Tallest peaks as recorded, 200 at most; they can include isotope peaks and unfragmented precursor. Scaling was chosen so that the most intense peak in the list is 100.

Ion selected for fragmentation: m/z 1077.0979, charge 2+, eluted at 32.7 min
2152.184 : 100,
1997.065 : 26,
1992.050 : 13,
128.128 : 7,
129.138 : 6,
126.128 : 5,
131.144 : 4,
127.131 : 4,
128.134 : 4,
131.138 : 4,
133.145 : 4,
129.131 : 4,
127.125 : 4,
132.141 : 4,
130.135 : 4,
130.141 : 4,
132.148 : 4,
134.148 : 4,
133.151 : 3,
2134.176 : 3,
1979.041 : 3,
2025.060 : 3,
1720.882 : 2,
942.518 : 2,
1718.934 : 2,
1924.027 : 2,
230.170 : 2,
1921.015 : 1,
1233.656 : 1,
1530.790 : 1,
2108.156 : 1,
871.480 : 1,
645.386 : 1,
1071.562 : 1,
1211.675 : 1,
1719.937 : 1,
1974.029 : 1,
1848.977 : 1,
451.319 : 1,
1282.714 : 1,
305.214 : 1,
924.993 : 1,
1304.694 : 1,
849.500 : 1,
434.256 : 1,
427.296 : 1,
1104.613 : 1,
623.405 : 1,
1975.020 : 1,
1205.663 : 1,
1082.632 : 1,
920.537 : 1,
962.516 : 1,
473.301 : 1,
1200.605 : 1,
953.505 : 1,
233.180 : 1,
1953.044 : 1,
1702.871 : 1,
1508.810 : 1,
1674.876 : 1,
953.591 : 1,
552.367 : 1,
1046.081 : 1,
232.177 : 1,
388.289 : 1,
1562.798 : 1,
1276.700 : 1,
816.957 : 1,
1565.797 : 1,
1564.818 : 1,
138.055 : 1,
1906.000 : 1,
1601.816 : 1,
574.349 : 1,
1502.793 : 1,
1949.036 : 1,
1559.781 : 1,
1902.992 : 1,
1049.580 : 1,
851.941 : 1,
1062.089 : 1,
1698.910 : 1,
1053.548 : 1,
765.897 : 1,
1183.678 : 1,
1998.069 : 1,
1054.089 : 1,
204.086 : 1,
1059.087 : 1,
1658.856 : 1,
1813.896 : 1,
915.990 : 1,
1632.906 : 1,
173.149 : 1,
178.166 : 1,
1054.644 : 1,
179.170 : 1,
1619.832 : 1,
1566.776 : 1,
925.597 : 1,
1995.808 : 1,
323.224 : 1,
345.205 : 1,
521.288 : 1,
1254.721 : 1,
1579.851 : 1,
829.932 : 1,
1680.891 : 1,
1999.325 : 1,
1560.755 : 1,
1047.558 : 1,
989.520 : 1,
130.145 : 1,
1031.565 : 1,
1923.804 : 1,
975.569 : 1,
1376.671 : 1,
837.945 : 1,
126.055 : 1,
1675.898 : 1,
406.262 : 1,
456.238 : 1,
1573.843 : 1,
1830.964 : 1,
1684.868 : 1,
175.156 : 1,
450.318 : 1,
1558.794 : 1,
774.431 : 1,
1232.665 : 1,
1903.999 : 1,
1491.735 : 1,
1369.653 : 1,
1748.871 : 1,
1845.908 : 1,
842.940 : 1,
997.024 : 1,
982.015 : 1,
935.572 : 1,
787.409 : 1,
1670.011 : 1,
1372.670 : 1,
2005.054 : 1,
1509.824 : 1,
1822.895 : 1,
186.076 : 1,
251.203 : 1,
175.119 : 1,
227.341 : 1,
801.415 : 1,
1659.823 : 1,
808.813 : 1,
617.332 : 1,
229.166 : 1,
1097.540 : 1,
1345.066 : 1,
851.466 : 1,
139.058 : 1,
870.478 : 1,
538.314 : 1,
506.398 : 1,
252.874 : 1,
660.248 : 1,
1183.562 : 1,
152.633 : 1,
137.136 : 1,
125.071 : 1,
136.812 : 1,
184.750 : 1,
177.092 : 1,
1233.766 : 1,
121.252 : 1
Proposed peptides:
  (tmtpro)-ESK(tmtpro)EEAPEATK(tmtpro) and a sodium ion in place of a proton (+21.982 Da), position not fixed by the fragments [40%]
  something else [60%]
Peak assignments: tag reporter = 126.128, tag reporter = 127.125, tag reporter = 127.131, tag reporter = 128.128, tag reporter = 128.134, tag reporter = 129.131, tag reporter = 129.138, tag reporter = 130.135, tag reporter = 130.141, tag reporter = 130.145, tag reporter = 131.138, tag reporter = 131.144, tag reporter = 132.141, tag reporter = 132.148, tag reporter = 133.145, tag reporter = 133.151, tag reporter = 134.148, cleaved tag = 305.214, a1 = 406.262, b1 = 434.256, y1 = 451.319, b2 = 521.288, y2 = 552.367, y3 = 623.405, b8++ = 765.897, y4 = 774.431, b9++ = 801.415, y9++ = 816.957, b10-H2O++ = 842.940, y10-H2O++ = 851.466, b10++ = 851.941, y5 = 871.480, a3 = 925.597, b3-H2O = 935.572, y6 = 942.518, b3 = 953.591, y7-H2O = 1053.548, a4 = 1054.644, y7 = 1071.562, b4 = 1082.632, a5 = 1183.678, y8 = 1200.605, b5 = 1211.675, a6 = 1254.721, b6 = 1282.714, a8 = 1502.793, b8 = 1530.790, b9 = 1601.816, y9 = 1632.906, a10 = 1674.876, b10-H2O = 1684.868, b10 = 1702.871

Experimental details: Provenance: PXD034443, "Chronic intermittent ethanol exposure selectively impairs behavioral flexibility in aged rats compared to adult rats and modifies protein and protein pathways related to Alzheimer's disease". The sample material stems from Rattus norvegicus. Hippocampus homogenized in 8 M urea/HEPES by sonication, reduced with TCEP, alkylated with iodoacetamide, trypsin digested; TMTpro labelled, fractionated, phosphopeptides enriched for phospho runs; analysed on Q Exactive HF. The sample: material: hippocampus; time: young adult (8 weeks old at start); tmt mix: ethanol gavage and water gavage rats; fraction: 18. Digestion: trypsin. Instrument | Q Exactive HF.